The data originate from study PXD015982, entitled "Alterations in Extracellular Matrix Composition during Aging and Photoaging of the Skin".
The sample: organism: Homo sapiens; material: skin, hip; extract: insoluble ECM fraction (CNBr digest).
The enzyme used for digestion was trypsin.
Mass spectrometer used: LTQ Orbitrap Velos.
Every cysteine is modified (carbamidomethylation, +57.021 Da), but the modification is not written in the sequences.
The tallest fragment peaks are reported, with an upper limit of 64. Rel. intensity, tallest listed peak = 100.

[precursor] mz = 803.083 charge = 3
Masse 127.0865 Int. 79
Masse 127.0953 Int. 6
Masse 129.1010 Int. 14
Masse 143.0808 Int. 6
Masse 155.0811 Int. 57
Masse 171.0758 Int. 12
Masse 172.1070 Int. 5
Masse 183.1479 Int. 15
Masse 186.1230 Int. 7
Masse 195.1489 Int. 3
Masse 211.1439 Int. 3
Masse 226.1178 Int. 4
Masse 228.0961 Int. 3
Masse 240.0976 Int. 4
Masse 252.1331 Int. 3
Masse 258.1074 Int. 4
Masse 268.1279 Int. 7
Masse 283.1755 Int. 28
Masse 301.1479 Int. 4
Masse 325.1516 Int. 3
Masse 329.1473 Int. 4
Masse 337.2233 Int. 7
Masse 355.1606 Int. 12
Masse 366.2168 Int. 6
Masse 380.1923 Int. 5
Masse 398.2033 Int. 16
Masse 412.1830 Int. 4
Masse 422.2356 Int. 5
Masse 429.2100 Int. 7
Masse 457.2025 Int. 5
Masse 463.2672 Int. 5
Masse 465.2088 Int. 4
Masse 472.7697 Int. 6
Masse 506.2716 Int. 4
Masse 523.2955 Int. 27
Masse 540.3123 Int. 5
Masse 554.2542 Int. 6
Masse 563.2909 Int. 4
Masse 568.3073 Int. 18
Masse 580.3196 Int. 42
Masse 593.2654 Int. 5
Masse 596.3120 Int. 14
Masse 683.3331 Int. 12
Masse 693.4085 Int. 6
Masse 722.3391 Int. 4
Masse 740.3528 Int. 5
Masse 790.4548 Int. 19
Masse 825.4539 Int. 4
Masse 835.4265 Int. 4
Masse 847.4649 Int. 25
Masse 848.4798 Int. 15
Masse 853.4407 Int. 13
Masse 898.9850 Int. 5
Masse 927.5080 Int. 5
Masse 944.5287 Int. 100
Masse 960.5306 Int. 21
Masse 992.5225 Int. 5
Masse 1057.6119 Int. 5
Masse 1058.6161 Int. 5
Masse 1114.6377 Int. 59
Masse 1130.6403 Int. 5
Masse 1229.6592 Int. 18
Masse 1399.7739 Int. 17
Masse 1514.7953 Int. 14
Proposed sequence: GPPGSAGSPGKDGIN[Deamidated]GIPGPIGPPGPR
ID confidence: confident
PTMs: deamidation on N15
Elemental formula: C105H167N31O34
Theoretical neutral mass: 2406.2292 Da
Intensity explained: 69%
Cleavages seen: 13 of 26
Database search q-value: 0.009
Precursor neutral mass: 2406.227 Da
Residues the ladder does not order: G1-P2, G4-S8, P9-K11, G13-I14, P18-G19, P23-R27
Assignments: 127.0865 a2, 155.0811 b2, 183.1479 int IP-CO, 186.1230 int GK, 211.1439 int IP, 252.1331 b3, 283.1755 int PGK, 301.1479 int GKD, 398.2033 int PGKD, 422.2356 int PGPIG, 457.2025 int PGSAGS, 472.7697 y10^2, 506.2716 y5-NH3, 523.2955 y5, 563.2909 y6-NH3, 568.3073 int PGKDGI, 580.3196 y6, 593.2654 b8-H2O, 693.4085 y7, 790.4548 y8, 898.9850 y19^2, 927.5080 y10-NH3, 944.5287 y10, 1057.6119 y11, 1058.6161 y11 iso1, 1114.6377 y12, 1229.6592 y13, 1399.7739 y15, 1514.7953 y16